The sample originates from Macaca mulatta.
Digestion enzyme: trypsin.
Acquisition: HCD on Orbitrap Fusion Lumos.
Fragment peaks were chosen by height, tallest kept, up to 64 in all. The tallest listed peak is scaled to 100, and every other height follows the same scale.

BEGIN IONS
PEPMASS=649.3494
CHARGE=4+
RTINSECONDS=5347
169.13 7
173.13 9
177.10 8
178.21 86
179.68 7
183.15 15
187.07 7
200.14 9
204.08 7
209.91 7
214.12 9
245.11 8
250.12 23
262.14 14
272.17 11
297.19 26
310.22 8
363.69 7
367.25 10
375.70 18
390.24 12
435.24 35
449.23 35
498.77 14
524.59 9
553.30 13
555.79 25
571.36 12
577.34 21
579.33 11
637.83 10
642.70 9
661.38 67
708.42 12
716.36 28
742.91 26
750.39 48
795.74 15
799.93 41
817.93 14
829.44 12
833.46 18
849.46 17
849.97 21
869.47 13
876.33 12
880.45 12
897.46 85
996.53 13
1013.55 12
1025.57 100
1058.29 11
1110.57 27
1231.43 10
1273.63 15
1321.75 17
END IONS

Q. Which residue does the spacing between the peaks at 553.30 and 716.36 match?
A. With a residue mass of 163.06, tyrosine (Y) matches the gap of 163.06.

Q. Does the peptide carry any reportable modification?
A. Negative.

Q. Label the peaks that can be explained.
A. 1025.57 is y8 | 897.46 is b8 | 661.38 is y11(2+) | 750.39 is b7 | 799.93 is y13(2+) | 449.23 is b8(2+) | 716.36 is y5 | 1110.57 is b10 | 742.91 is y12(2+) | 297.19 is int PAK | 555.79 is b10(2+) | 849.97 is y14(2+) isotope | 577.34 is y9(2+) | 375.70 is b7(2+) | 1321.75 is y11 | 849.46 is y14(2+) | 183.15 is a2 | 1273.63 is b11 | 262.14 is y2 | 498.77 is b9(2+) | 869.47 is a8 | 553.30 is y4 | 996.53 is b9 | 829.44 is y6 | 390.24 is y3 | 579.33 is b5 | 367.25 is b3 | 214.12 is int VN | 200.14 is int AK | 310.22 is int PVL | 245.11 is y2-NH3

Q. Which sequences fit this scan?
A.
1) PLRPDNGFVNYPAKPVLYYKDK 99%